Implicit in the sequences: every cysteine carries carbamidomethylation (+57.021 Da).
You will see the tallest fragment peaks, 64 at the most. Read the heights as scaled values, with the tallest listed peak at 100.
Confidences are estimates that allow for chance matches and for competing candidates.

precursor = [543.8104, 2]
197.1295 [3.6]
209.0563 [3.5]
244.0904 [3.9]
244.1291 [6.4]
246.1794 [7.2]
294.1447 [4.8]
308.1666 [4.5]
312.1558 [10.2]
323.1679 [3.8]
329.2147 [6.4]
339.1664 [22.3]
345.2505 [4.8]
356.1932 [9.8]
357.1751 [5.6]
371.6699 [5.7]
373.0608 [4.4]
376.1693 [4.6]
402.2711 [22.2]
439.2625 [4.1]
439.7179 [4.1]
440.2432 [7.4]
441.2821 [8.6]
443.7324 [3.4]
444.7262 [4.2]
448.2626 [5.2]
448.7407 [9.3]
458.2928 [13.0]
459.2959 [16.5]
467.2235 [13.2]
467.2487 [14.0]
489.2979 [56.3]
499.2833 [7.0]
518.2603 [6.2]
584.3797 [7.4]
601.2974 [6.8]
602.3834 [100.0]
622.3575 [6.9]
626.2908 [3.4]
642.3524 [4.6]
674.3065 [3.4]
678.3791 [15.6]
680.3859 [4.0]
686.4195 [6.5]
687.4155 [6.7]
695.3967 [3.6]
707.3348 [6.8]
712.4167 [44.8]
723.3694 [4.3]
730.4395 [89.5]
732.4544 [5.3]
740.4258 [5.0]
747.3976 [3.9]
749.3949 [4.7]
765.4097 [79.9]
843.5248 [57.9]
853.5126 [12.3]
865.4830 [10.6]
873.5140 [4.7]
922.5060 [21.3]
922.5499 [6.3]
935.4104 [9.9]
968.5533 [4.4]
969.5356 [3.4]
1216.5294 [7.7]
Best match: ENLQLSGVVK - 99%
Modified residues: none
Molecular formula: C47H83N13O16
Monoisotopic mass: 1085.6081 Da
Share of listed intensity explained: 50%
From protein: Ladinin-1 (A0AAA9RYM6)
Location: 306-315
Residues whose order the peaks leave open: E1-N2, V9-K10
Peak identities: 244.09 = b2; 244.13 = internal SGV; 246.18 = y2; 339.17 = b3-H2O; 345.25 = y3; 356.19 = internal NLQ; 357.18 = b3; 402.27 = y4; 467.22 = b4-H2O; 489.30 = y5; 584.38 = y6-H2O; 602.38 = y6; 730.44 = y7; 843.52 = y8; 922.51 = b9-H2O

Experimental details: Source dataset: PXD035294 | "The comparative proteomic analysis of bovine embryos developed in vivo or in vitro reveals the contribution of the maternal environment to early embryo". The sample is from Bos taurus. Recorded for this sample: material: pool of 4 embryos; time: blastocyst. Proteolysis was carried out with trypsin. Acquired on timsTOF.